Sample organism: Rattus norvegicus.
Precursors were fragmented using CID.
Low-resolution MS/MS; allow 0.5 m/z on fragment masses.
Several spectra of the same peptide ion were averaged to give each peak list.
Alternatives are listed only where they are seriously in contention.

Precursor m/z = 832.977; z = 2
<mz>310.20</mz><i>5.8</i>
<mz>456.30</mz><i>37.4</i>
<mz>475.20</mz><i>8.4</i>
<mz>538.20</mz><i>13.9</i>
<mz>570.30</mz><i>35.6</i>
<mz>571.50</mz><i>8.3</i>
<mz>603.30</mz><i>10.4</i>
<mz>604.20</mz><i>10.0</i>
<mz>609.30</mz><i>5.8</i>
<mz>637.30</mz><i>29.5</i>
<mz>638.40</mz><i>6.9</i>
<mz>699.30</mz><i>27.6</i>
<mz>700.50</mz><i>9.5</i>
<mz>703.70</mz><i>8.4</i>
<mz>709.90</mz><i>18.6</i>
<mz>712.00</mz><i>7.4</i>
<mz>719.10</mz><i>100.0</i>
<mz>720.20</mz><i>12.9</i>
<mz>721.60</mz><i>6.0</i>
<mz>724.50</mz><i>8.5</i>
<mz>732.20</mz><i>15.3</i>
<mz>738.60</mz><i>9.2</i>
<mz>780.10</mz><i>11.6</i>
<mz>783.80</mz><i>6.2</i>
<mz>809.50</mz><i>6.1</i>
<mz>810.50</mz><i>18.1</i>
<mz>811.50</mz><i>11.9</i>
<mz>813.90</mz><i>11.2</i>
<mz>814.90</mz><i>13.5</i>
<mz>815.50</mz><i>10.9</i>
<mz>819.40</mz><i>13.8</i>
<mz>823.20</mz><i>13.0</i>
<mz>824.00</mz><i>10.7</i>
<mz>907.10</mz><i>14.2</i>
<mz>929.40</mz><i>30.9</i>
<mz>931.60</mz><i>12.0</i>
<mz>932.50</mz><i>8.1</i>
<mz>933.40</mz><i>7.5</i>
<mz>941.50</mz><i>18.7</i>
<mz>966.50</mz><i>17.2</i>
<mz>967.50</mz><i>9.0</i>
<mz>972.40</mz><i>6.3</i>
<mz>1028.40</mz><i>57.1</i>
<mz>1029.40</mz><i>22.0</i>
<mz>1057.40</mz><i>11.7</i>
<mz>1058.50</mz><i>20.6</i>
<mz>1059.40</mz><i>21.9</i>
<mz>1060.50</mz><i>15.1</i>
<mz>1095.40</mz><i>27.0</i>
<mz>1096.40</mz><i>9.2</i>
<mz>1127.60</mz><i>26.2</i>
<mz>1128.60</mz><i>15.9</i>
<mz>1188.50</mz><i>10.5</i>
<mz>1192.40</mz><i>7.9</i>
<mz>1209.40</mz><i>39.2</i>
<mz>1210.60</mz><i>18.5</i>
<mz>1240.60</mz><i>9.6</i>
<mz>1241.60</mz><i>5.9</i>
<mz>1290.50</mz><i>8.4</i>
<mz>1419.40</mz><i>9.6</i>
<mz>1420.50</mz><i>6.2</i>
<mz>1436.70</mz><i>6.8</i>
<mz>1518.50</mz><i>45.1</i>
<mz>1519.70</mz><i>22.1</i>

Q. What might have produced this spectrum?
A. VEPVIVSLEENPLVK
Estimated confidence: confident, 99%

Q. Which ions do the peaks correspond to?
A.
456.30 → y4
538.20 → b5
570.30 → y5
609.30 → a6
637.30 → b6
638.40 → b6 isotope
699.30 → y6
719.10 → y13++
724.50 → b7
783.80 → y14++
809.50 → a8
819.40 → b8-H2O
941.50 → y8
966.50 → b9
967.50 → b9 isotope
1028.40 → y9
1029.40 → y9 isotope
1095.40 → b10
1096.40 → b10 isotope
1127.60 → y10
1128.60 → y10 isotope
1192.40 → b11-NH3
1209.40 → b11
1210.60 → b11 isotope
1240.60 → y11
1241.60 → y11 isotope
1436.70 → y13
1518.50 → b14
1519.70 → b14 isotope

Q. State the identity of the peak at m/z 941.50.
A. m/z 941.50 = y8; the last 8 residues (LEENPLVK), charge 1+.

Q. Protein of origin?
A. Sodium/myo-inositol cotransporter 2 (Slc5a11, Q9Z1F2), residues 637 to 651.